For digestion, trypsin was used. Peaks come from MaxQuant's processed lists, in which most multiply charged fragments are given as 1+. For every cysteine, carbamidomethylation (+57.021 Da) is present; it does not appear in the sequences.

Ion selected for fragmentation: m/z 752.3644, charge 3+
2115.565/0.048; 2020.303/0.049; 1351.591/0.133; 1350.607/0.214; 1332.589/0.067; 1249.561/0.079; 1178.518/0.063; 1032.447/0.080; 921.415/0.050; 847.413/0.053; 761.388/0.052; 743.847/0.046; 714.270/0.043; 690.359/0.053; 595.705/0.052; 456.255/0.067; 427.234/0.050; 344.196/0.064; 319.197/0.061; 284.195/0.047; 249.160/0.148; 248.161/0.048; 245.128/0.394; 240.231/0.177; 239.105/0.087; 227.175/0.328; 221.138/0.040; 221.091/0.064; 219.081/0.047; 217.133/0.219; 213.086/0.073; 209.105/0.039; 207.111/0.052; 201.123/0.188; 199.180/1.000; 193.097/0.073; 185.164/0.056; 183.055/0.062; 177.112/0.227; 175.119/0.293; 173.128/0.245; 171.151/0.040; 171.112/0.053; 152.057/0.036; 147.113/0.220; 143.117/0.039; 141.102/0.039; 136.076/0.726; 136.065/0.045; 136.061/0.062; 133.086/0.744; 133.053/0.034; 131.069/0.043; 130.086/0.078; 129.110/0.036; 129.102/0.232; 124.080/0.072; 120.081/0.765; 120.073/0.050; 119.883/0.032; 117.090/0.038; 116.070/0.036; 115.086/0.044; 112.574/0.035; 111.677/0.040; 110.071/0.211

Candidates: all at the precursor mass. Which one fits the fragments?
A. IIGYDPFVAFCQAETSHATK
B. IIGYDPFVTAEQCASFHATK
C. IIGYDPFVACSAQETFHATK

Answer: B
b and y ion matches: 8 for A, 13 for B and 8 for C.

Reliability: 99%
Labelled peaks: 110.071 (H immonium), 116.070 (y2-NH3²⁺), 120.081 (F immonium), 129.102 (y1-H2O), 130.086 (y1-NH3), 136.076 (Y immonium), 143.117 (int(IG-CO)), 147.113 (y1), 171.112 (int(IG)), 173.128 (int(VT-CO)), 193.097 (int(GY-CO)), 199.180 (a2), 201.123 (int(VT)), 209.105 (int(HA)), 213.086 (int(DP)), 217.133 (int(PF-CO)), 221.091 (int(GY)), 227.175 (b2), 245.128 (int(PF)), 248.161 (y2), 284.195 (b3), 319.197 (y3), 344.196 (int(PFV)), 456.255 (y4), 690.359 (y6), 761.388 (y7), 847.413 (y15²⁺), 921.415 (y8), 1032.447 (y9-NH3), 1178.518 (y10), 1249.561 (y11), 1332.589 (y12-H2O), 1350.607 (y12)